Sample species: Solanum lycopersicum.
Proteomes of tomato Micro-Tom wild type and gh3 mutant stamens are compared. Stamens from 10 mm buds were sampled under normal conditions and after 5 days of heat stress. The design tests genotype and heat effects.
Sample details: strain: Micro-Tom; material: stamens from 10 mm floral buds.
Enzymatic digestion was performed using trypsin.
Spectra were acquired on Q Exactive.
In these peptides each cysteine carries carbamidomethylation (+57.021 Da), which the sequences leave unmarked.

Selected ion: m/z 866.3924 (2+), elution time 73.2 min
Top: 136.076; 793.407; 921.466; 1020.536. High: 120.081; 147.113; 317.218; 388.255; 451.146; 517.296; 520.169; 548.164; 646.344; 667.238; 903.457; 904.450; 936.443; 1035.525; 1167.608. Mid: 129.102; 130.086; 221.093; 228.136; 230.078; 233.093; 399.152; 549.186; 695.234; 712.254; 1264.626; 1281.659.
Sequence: YGDDNFVQFEEAGIK (probable)
Modifications: none
Mass error: -4.9 ppm
Cleavages seen: 11 of 14
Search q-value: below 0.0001
Source protein: UTP-monosaccharide-1-phosphate uridylyltransferase (A0A3Q7G5J5)
Organism: Solanum lycopersicum
Measured neutral mass: 1730.770 Da
Residues the ladder does not order: Y1-G2, G13-I14
Fragment ions:
  1020.536 y9
  136.076 imm Y
  921.466 y8
  793.407 y7
  388.255 y4
  904.450 y8-NH3
  548.164 b5-NH3
  451.146 b4
  1167.608 y10
  646.344 y6
  147.113 y1
  517.296 y5
  120.081 imm F
  903.457 y8-H2O
  317.218 y3
  129.102 y1-H2O
  221.093 b2
  712.254 b6
  130.086 y1-NH3
  1281.659 y11
  695.234 b6-NH3
  228.136 int VQ
  230.078 int DN
  1264.626 y11-NH3